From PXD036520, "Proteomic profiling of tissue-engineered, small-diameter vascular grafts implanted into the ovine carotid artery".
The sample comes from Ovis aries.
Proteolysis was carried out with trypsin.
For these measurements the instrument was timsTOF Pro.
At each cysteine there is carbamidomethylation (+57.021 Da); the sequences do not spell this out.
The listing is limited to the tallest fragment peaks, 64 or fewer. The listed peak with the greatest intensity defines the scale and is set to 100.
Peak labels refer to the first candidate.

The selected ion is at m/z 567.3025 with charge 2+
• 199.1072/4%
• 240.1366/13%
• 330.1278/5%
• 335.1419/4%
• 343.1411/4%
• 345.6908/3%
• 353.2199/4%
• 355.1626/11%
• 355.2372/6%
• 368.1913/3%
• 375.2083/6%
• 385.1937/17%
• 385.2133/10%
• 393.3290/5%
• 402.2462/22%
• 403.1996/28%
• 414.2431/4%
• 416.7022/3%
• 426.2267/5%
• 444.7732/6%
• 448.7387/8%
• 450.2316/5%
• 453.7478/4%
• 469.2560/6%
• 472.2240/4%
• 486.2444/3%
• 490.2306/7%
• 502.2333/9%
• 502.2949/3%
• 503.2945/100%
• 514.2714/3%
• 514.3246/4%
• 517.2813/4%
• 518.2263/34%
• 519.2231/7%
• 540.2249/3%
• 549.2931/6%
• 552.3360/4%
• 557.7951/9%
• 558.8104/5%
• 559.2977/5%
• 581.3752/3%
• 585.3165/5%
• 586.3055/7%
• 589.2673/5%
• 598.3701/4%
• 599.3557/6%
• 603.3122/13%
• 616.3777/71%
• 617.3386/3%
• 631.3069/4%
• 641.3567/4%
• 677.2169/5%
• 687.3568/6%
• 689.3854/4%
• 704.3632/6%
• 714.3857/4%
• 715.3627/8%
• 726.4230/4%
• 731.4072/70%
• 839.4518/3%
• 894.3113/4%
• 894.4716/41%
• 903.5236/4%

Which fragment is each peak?
402.2462  y3
503.2945  y4
616.3777  y5
731.4072  y6
894.4716  y7
240.1366  b2
403.1996  b3
518.2263  b4
631.3069  b5
598.3701  y5-H2O
599.3557  y5-NH3
714.3857  y6-NH3
385.1937  b3-H2O
375.2083  a3
490.2306  a4
603.3122  a5

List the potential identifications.
* [Gln->pyro-Glu]-QKYDITNLR, 0.99

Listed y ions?
y3, y4, y5, y6 and y7.